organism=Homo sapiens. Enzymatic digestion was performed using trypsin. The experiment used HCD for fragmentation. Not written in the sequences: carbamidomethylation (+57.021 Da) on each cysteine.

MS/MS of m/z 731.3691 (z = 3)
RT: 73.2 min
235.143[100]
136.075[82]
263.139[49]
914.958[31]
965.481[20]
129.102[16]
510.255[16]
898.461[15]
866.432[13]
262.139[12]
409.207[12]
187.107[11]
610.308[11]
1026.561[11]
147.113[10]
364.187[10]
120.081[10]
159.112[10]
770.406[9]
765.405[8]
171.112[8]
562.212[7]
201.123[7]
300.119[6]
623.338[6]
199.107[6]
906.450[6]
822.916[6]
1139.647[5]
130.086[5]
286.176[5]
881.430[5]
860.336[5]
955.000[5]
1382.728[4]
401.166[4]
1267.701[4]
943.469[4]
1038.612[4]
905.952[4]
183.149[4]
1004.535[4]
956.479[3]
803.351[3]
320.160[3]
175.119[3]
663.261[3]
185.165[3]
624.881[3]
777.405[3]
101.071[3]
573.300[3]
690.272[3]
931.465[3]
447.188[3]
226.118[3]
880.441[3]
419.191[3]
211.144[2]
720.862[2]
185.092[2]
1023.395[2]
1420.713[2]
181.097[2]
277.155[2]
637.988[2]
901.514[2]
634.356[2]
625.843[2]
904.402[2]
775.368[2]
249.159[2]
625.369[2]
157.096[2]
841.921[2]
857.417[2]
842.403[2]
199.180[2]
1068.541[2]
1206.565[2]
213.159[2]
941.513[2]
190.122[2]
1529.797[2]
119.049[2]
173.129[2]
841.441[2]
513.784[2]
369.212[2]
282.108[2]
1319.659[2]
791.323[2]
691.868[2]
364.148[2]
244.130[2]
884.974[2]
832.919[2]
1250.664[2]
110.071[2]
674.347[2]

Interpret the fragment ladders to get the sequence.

From precursor m/z 731.3691 and charge 3+, the neutral mass comes to 2191.085 Da.

y ions read from the C-terminal end; the starting point is water plus a proton (19.018):
y1 147.113: +128.095 = K
y2 262.139: +115.026 = D
y3 409.207: +147.068 = F
y4 510.255: +101.048 = T
y5 623.338: +113.083 = L/I
y6 770.406: +147.068 = F
y7 898.461: +128.055 = Q
y8 1026.561: +128.100 = K
y9 1139.647: +113.086 = L/I
y10 1267.701: +128.054 = Q
y11 1382.728: +115.027 = D
y12 1529.797: +147.069 = F
From the final y ion to the full peptide (MH+): 662.30 = a stretch that the mass alone does not identify

b series | from N-terminus | start H+ (1.007):
b2 263.139: +262.132 = maybe V + Y; order not shown
b3 364.187: +101.048 = T

Between the cleavages of b 364.187 and y 1529.797, by the precursor mass: 299.12 = a stretch that the mass alone does not identify

What the steps support is [262.132]T[299.12]FDQLKQFLTFDK; they leave the rest open. Any L could be I.

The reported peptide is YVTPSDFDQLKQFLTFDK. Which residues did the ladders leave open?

YV weighs 262.132, for the gap of 262.132.
PSD weighs 299.112, for the gap of 299.12.
Peptide mass: 2191.084 Da (calculated).

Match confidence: 0.99
Matched peaks: 147.11 y1, 262.14 y2, 409.21 y3, 510.26 y4, 623.34 y5, 770.41 y6, 898.46 y7, 1026.56 y8, 513.78 y8++, 1139.65 y9, 1267.70 y10, 634.36 y10++, 1382.73 y11, 691.87 y11++, 1529.80 y12, 765.41 y12++, 822.92 y13++, 866.43 y14++, 914.96 y15++, 610.31 y15+++, 965.48 y16++, 263.14 b2, 364.19 b3, 841.92 b14++, 129.10 y1-H2O, 130.09 y1-NH3, 244.13 y2-H2O, 881.43 y7-NH3, 625.84 y10-NH3++, 905.95 y15-H2O++, 906.45 y15-NH3++, 956.48 y16-H2O++, 832.92 b14-H2O++, 235.14 a2, 157.10 internal-PS-CO, 171.11 internal-TP-CO, 173.13 internal-VT-CO, 181.10 internal-TP-H2O, 185.09 internal-PS, 199.11 internal-TP, 201.12 internal-VT, 282.11 internal-PSD-H2O, 300.12 internal-PSD, 364.15 internal-TFD, 401.17 internal-TPSD, 447.19 internal-PSDF, 562.21 internal-PSDFD, 690.27 internal-PSDFDQ, 101.07 imm(Q), 120.08 imm(F), 136.08 imm(Y)